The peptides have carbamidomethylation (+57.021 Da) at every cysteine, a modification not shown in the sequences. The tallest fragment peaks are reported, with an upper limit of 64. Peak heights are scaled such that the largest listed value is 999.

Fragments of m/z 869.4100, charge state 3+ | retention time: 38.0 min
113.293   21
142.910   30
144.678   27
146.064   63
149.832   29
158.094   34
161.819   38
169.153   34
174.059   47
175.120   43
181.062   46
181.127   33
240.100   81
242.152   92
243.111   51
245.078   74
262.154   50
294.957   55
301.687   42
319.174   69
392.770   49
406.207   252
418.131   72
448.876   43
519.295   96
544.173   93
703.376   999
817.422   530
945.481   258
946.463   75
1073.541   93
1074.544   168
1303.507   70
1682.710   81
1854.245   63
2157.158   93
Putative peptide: (+42.01)-MEDSGAEKENTSVLQQNPSLSGSR (probable, 90%)
Mods: acetylation on the N-terminus; Bond coverage: 11 of 23; From protein: Transcription initiation factor TFIID subunit 8 (TAF8, Q7Z7C8); Position in protein: 260-283; Organism: Homo sapiens
Peaks accounted for: 703.38 y7 | 817.42 y8 | 945.48 y9 | 406.21 y4 | 519.30 y5 | 1073.54 y10 | 544.17 b5-H2O | 242.15 internal LQ | 245.08 internal ED | 418.13 b3 | 319.17 y3 | 146.06 a1 | 243.11 internal QN | 262.15 y2 | 174.06 b1 | 175.12 y1 | 158.09 y1-NH3

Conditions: organism=Homo sapiens. For these spectra the fragmentation method was HCD.